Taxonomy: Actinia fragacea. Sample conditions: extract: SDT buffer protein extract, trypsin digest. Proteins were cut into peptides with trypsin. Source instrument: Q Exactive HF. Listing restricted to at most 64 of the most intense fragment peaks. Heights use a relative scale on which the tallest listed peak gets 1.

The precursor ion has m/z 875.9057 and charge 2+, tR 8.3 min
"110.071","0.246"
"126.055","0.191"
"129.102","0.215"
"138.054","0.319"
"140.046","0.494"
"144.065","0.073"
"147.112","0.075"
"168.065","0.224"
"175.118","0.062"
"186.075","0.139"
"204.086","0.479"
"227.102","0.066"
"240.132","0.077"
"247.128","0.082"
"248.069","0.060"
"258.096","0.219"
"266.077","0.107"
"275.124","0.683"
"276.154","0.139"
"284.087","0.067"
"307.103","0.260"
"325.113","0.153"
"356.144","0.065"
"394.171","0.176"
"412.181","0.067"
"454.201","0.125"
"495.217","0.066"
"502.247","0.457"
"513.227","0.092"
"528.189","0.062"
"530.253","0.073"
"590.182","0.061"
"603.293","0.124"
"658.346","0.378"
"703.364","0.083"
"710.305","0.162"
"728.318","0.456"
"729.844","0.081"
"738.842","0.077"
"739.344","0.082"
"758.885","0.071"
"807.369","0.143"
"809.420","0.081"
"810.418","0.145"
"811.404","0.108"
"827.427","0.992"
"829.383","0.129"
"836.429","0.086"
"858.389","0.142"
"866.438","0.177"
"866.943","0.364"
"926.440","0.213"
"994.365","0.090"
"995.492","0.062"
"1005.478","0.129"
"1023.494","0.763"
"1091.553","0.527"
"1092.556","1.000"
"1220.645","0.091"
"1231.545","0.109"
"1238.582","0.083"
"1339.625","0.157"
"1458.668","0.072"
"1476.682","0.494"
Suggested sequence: HHHTSQPPPETPEEK, 90%
Elemental formula: C75H111N23O26 | Calculated monoisotopic mass: 1749.8071 Da | Share of listed intensity explained: 43% | Backbone bonds with an ion: 11 of 14 | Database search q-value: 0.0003 | From protein: Death-associated protein 1-like (LOC116287174, A0A6P8GZT7) | Order not shown by the fragments: S5-Q6, P9-E10, P12-E13
Labelled peaks: immonium H = 110.071; y1-H2O = 129.102; y1 = 147.112; a2 = 247.128; b2 = 275.124; y2 = 276.154; int(PEE) = 356.144; b3-H2O = 394.171; b3 = 412.181; int(HTSQ) = 454.201; b4-H2O = 495.217; y4 = 502.247; b4 = 513.227; y5 = 603.293; b6-H2O = 710.305; b6 = 728.318; y13-H2O++ = 729.844; y13++ = 738.842; y13++ iso1 = 739.344; y14++ = 807.369; y7 = 829.383; y8 = 926.440; y9-H2O = 1005.478; y9 = 1023.494; b11-H2O = 1231.545; y11 = 1238.582; y12 = 1339.625; y13-H2O = 1458.668; y13 = 1476.682